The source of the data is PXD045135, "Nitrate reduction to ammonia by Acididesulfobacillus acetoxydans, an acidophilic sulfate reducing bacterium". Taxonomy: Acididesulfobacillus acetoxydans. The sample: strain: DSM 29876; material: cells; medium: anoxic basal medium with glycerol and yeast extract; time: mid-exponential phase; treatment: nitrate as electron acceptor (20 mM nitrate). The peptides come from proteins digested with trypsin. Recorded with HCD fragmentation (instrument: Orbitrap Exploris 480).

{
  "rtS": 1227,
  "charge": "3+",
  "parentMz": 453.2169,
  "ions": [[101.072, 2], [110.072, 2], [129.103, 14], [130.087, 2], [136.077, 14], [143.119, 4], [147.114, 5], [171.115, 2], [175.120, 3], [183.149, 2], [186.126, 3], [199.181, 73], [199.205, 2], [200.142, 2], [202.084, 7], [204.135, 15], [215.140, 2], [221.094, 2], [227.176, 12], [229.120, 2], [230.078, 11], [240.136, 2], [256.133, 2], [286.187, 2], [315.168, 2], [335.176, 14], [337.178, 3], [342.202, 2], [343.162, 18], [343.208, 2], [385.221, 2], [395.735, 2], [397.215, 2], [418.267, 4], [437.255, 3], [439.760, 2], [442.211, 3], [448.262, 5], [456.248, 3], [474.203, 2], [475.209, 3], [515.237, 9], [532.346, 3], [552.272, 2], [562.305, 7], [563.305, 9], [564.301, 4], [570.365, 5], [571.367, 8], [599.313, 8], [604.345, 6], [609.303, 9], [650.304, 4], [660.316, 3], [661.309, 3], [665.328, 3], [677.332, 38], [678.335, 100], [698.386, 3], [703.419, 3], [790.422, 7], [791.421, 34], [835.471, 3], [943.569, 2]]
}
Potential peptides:
  RDWGYAGDYVR (fairly confident, 90%)
Mods: none | Elemental formula: C61H84N18O18 | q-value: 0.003 | Source protein: GDP-mannose 4,6-dehydratase (gmd, A0A8S0WKS7) | Organism: Acididesulfobacillus acetoxydans | Observed mass: 1356.629 Da | Residues the ladder does not order: R1-G4, Y5-A6, Y9-V10
Ion assignments: 136.077 = immonium Y | 515.237 = b4 | 609.303 = y5 | 437.255 = y3 | 175.120 = y1 | 442.211 = y8-NH3^2 | 221.094 = b3-NH3^2 | 552.272 = y4
Likely also present: LIDNLMGK, charge 2, m/z 452.25; its peaks: 147.114 = y1 | 204.135 = y2 | 227.176 = b2 | 335.176 = y3 | 342.202 = b3 | 448.262 = y4 | 456.248 = b4 | 562.305 = y5 | 677.332 = y6 | 790.422 = y7